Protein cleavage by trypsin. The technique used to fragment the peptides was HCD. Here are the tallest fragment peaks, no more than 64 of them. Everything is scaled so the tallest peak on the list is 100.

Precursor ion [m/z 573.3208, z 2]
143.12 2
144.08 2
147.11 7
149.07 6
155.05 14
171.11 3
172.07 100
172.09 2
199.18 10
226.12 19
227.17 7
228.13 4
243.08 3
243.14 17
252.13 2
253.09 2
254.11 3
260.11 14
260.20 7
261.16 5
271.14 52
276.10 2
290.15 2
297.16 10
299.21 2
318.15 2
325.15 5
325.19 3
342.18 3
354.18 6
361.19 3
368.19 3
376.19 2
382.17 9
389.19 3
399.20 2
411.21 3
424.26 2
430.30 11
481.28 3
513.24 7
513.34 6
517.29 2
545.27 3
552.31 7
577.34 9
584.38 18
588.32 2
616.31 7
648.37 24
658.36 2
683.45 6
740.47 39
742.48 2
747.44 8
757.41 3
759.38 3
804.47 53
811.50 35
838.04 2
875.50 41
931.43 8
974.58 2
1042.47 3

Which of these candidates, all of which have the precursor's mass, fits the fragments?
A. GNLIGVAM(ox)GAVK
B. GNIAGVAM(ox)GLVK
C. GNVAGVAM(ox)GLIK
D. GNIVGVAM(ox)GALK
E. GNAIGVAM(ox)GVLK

GNVAGVAM(ox)GLIK (C). The b and y ion matches total 3 for A, 3 for B, 13 for C, 4 for D and 4 for E.

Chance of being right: 0.99
Peak labels:
m/z 143.12: internal VA-28
m/z 144.08: a2
m/z 147.11: y1
m/z 155.05: b2-17
m/z 171.11: internal VA
m/z 172.07: b2
m/z 199.18: internal LI-28
m/z 227.17: internal LI
m/z 228.13: internal VAG
m/z 243.14: a3
m/z 254.11: b3-17
m/z 260.20: y2
m/z 271.14: b3
m/z 276.10: internal AM(ox)G
m/z 325.15: b4-17
m/z 342.18: b4
m/z 382.17: b5-17
m/z 389.19: internal AM(ox)GL
m/z 399.20: b5
m/z 430.30: y4
m/z 513.34: y5-64
m/z 577.34: y5
m/z 584.38: y6-64
m/z 648.37: y6
m/z 683.45: y7-64
m/z 740.47: y8-64
m/z 747.44: y7
m/z 804.47: y8
m/z 811.50: y9-64
m/z 875.50: y9
m/z 974.58: y10